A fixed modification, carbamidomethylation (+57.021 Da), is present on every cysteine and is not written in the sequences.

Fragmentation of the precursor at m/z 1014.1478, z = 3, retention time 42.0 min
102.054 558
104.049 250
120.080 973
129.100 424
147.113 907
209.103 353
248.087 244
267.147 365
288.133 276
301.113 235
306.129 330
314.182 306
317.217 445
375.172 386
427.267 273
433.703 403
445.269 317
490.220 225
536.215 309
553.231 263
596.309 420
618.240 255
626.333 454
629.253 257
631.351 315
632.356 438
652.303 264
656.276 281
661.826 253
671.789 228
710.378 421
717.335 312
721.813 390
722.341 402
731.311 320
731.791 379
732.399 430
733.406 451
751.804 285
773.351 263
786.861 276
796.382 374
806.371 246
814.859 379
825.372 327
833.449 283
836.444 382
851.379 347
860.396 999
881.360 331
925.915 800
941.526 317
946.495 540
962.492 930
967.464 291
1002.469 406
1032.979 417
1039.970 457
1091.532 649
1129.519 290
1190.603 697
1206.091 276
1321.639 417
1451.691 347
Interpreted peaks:
mz,ion
147.113,y1
317.217,y3
631.351,y5
732.399,y6
833.449,y7
962.492,y8
1091.532,y9
1190.603,y10
1321.639,y11
553.231,b4
652.303,b5
881.360,b7
860.396,b15 2+
925.915,b16 2+
1039.970,b18 2+
129.100,y1-H2O
427.267,y4-H2O
717.335,y12-NH3 2+
1129.519,y20-NH3 2+
786.861,b14-H2O 2+
851.379,b15-H2O 2+
267.147,a2
288.133,internal TW
301.113,internal NDA
314.182,internal AKN
102.054,imm(E)
120.080,imm(F)
Possible peptides:
#1 FFEEVNDPAKNDALEMVEETTWQGLK (prob. 99%)
PTMs: none; Elemental formula: C135H202N32O46S; Mass error: +1.4 ppm; Explained intensity: 50%; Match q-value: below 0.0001; Taxon: Homo sapiens; Observed mass: 3039.422 Da

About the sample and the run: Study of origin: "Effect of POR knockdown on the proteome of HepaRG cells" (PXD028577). The analysed material came from Homo sapiens. Sample details: strain: HepaRG; material: differentiated HepaRG cells. Enzymatic digestion was performed using trypsin. The mass spectrometer used for acquisition was 6550 iFunnel Q-TOF LC/MS.